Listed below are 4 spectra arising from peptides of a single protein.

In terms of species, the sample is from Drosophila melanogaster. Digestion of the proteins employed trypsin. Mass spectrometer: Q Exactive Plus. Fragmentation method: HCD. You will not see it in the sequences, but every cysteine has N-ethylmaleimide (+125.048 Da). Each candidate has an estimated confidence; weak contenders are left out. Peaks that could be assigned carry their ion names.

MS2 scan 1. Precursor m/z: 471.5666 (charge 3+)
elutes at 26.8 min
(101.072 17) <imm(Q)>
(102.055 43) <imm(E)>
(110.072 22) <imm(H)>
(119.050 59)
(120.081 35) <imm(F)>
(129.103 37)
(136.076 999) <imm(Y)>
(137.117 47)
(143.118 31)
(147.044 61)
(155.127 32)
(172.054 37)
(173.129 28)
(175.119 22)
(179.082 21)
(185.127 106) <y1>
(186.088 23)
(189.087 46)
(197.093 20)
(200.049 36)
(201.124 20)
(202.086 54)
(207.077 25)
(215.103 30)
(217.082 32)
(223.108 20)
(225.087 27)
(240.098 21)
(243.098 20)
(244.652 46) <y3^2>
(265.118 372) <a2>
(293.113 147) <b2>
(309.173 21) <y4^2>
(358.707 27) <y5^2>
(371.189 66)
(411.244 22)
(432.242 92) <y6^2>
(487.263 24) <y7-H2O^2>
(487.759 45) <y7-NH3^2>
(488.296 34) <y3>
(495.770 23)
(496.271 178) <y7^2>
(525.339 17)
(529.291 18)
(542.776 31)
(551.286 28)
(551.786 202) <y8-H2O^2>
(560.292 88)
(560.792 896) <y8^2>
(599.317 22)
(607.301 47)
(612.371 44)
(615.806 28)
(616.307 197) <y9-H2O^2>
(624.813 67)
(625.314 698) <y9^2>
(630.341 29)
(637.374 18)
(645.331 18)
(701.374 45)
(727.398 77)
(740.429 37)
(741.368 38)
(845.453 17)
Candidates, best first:
#1 YEEQFVEHR[Label:13C(6)15N(4)]R[Label:13C(6)15N(4)] | 99%

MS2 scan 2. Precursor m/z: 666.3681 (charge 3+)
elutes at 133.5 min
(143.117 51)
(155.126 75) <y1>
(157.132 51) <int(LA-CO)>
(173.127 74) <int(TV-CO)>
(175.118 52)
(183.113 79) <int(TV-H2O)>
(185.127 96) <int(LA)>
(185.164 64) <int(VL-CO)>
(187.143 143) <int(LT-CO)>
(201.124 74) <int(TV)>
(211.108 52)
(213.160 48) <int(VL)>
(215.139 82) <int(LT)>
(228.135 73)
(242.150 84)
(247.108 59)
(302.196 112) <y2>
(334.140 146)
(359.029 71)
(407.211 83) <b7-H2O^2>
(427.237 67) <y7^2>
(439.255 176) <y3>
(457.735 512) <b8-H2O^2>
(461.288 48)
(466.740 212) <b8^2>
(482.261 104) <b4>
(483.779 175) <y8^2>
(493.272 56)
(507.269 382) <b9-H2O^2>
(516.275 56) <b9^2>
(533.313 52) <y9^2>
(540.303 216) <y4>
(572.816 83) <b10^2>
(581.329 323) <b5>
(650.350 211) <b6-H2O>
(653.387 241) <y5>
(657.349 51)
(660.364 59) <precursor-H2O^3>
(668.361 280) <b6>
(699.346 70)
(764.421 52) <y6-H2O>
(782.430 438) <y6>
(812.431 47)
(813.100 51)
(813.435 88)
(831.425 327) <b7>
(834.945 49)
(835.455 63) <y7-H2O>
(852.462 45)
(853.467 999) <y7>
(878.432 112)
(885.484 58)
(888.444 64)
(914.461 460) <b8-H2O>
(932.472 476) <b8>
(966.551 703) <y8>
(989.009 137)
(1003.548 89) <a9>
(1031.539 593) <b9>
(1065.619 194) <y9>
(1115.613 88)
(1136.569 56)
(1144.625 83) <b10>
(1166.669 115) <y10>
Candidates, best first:
#1 R[Label:13C(6)15N(4)]TDVVSYTVLAELTHFK[Label:13C(6)15N(2)] | 99%

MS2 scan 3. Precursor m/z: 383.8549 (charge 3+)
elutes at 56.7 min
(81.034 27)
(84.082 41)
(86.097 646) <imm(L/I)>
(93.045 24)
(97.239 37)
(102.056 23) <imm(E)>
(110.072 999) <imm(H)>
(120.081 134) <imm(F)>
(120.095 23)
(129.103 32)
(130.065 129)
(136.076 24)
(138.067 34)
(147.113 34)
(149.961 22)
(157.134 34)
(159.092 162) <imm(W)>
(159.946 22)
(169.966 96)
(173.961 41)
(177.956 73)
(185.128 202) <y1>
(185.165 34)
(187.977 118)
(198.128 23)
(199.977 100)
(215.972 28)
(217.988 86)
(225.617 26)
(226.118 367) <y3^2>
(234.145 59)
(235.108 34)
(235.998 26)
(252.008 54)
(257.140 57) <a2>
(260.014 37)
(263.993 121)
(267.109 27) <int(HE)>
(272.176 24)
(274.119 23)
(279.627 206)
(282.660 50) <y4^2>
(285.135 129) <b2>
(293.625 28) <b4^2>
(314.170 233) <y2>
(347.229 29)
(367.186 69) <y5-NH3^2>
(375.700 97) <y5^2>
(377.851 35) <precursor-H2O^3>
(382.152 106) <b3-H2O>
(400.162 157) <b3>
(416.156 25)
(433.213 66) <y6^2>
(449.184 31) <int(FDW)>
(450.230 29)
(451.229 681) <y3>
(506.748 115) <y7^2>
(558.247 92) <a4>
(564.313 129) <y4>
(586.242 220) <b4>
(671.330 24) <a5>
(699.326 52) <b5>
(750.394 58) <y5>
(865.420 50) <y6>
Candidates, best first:
#1 HFDWLHER[Label:13C(6)15N(4)] | 99%

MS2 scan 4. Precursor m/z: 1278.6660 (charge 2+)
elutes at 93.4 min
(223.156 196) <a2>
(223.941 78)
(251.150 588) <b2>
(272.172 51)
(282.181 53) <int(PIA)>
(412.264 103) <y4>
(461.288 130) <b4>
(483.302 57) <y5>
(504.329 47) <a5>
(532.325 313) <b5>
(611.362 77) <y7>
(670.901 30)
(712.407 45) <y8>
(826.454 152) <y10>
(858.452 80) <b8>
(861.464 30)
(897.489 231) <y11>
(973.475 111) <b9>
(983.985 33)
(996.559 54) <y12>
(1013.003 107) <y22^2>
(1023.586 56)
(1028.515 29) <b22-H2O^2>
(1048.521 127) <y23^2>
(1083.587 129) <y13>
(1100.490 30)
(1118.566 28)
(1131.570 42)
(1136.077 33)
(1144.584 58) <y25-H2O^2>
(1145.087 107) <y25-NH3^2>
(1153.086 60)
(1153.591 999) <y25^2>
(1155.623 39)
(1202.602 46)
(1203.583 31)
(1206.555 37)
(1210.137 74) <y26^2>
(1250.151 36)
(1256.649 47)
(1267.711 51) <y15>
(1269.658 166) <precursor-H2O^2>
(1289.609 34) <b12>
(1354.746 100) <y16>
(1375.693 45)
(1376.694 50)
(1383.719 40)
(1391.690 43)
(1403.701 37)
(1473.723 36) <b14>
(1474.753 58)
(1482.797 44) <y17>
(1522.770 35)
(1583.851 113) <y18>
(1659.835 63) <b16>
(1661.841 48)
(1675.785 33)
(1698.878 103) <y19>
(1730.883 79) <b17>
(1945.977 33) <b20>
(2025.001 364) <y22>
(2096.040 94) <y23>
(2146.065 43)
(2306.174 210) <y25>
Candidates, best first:
#1 HLPIAPNDDTQSLASVAGGTGAAGTVK[Label:13C(6)15N(2)] | 99%

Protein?
Sorting nexin (SH3PX1, Q9NCC3).

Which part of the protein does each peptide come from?
HLPIAPNDDTQSLASVAGGTGAAGTVK (146-172), HFDWLHER (258-265), YEEQFVEHRR (287-296), RTDVVSYTVLAELTHFK (512-528).

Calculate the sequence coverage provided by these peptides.
That is 62 of 565 residues, so 11%.